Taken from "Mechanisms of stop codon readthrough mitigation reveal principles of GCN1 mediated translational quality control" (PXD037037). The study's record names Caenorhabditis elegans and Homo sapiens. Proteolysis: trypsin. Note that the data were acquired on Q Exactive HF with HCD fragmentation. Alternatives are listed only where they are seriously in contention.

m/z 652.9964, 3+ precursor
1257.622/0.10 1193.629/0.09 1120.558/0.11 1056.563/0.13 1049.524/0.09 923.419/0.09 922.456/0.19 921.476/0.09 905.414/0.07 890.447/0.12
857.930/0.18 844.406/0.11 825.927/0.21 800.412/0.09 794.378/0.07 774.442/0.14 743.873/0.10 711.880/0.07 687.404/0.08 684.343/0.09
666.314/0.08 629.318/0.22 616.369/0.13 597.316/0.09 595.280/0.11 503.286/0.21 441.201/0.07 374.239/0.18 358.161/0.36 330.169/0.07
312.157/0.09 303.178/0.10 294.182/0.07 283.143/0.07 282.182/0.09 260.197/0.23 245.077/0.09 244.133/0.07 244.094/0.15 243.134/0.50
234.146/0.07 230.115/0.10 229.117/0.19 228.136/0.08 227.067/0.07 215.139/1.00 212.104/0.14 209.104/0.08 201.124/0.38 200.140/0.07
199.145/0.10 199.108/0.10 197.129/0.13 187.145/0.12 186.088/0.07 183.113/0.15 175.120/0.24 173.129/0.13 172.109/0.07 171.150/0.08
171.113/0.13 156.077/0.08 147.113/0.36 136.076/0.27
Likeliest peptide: IEDLTQHAQM[Oxidation]SAIENLK
ID confidence: 99%
Molecular formula: C82H137N23O30S
Theoretical neutral mass: 1955.9622 Da
Precursor error: +2.6 ppm
Matched intensity: 68%
Protein match: Nascent polypeptide-associated complex subunit alpha (icd-2, Q86S66)
Organism: Caenorhabditis elegans
Stretches of unproven order: T5-Q6
Assigned peaks:
147.113  y1+
260.197  y2+
374.239  y3+
503.286  y4+
616.369  y5+
687.404  y6+
774.442  y7+
921.476  y8+
1049.524  y9+
1120.558  y10+
1257.622  y11+
629.318  y11++
743.873  y13++
800.412  y14++
857.930  y15++
922.456  y16++
243.134  b2+
358.161  b3+
1193.629  y11-CH4SO+
597.316  y11-CH4SO++
684.343  y12-H2O++
825.927  y15-CH4SO++
890.447  b8-H2O+
215.139  a2+
330.169  a3+
200.140  int(NL-CO)
201.124  int(DL-CO)
209.104  int(HA)
212.104  int(TQ-H2O)
227.067  int(ED-H2O)
228.136  int(NL)
229.117  int(DL)
230.115  int(TQ)
244.094  int(EN)
245.077  int(ED)